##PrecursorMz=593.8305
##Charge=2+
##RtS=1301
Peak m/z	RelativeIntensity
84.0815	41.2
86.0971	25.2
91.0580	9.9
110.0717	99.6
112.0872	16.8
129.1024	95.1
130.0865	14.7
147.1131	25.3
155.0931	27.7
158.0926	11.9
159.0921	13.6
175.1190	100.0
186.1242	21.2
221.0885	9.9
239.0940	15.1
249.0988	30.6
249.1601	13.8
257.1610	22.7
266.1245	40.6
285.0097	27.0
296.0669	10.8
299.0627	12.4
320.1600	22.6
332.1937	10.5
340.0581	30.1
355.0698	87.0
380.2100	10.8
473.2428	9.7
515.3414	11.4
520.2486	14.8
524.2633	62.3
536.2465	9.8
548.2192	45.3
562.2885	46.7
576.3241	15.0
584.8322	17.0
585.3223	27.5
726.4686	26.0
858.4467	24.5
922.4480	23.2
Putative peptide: KIADEDALRR, probable, 90%
PTMs: none | Chemical formula: C49H87N17O17 | Monoisotopic mass: 1185.6466 Da | Matched intensity: 23% | Backbone bonds with an ion: 4 of 9 | Species: Homo sapiens | Observed mass: 1185.646 Da | Order not shown by the fragments: K1-I2, A3-D4, E5-D6, A7-R9
Ion assignments:
84.0815 → immonium K-NH3
86.0971 → immonium L/I
112.0872 → immonium R-NH3
158.0926 → y1-NH3
175.1190 → y1
380.2100 → y6^2
473.2428 → y8^2
515.3414 → y4
584.8322 → p-H2O^2
585.3223 → p-NH3^2

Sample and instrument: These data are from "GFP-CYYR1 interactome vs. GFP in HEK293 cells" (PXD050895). Source organism: Homo sapiens. The sample: strain: HEK293; material: cell lysate; extract: GFP-Trap affinity pull-down. Protease used: trypsin. Run on Q Exactive HF-X, fragmented with HCD.